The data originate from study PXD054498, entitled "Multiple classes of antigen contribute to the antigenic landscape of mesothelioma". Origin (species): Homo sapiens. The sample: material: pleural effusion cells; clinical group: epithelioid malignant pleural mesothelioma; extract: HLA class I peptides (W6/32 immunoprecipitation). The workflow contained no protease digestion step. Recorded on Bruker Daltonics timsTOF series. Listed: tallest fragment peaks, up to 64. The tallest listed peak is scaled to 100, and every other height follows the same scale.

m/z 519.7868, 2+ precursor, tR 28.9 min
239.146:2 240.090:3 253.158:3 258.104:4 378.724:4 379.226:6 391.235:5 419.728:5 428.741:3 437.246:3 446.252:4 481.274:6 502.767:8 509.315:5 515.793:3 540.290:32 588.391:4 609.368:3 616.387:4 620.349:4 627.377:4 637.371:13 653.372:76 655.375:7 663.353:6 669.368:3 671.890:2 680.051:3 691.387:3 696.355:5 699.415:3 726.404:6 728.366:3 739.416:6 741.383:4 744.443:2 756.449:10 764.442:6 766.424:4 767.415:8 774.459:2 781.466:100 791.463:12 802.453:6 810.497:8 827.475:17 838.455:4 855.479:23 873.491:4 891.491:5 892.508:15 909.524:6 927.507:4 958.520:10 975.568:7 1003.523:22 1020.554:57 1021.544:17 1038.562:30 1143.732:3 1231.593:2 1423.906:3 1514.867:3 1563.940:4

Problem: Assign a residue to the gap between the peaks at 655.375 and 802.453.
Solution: Gap 147.078: phenylalanine (F), residue mass 147.068.

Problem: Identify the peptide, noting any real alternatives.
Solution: EQKLRFAF
Chance of being right: 99%

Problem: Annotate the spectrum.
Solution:
b2	258.104
y6^2+	391.235
b7-NH3^2+	428.741
b7^2+	437.246
b4-H2O	481.274
y4	540.290
b5-H2O	637.371
y5	653.372
b5	655.375
y6-NH3	764.442
a6	774.459
y6	781.466
b6	802.453
b7-H2O	855.479
b7	873.491
y7-NH3	892.508
y7	909.524
prec	1038.562